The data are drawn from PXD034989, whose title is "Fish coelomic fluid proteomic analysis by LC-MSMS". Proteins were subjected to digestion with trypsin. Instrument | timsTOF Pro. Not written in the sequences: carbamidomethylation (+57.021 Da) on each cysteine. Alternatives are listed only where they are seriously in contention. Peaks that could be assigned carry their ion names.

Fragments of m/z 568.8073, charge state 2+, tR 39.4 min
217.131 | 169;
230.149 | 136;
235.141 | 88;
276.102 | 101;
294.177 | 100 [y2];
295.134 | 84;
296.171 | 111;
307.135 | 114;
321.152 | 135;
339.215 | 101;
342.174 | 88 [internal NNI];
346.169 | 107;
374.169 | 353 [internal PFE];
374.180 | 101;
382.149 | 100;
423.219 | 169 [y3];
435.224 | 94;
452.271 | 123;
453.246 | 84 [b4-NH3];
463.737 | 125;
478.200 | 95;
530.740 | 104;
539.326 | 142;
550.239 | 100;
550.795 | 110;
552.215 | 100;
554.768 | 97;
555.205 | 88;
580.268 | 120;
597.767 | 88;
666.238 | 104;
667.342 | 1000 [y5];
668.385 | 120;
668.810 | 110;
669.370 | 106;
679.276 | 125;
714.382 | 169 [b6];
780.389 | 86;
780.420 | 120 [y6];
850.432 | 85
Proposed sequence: KNNIPFEFK - probable, 95%
Theoretical neutral mass: 1135.6026 Da
Matched intensity: 38%
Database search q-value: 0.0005
Precursor neutral mass: 1135.600 Da